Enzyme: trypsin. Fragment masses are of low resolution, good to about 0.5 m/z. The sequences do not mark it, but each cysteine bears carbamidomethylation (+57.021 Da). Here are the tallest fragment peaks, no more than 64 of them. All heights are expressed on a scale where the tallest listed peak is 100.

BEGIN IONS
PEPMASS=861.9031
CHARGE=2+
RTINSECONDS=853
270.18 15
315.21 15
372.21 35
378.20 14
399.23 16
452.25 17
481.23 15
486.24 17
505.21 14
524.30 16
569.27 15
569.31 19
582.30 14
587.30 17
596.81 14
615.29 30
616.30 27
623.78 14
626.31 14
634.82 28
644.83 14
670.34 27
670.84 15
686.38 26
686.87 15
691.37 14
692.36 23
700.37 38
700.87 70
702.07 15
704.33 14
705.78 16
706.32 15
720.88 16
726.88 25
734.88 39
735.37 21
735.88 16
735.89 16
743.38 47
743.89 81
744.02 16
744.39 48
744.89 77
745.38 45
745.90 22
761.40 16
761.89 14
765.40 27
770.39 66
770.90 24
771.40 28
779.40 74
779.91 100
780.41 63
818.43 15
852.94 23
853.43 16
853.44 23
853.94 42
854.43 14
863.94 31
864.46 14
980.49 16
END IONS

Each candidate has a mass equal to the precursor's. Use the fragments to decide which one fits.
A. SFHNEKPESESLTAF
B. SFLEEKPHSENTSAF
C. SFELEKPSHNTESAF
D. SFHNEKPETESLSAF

D, sequence SFHNEKPETESLSAF. Match counts for b and y ions: 9 for A, 6 for B, 6 for C and 11 for D.

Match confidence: almost certain
Identified fragments: b(3) 372.21, b(4) 486.24, y(5) 524.30, a(5) 587.30, b(5) 615.29, b(12)++ 700.37, b(6) 743.38, b(13)++ 743.89, b(14)++ 779.40, y(14)++ 818.43, precursor-H2O++ 852.94, y(9) 980.49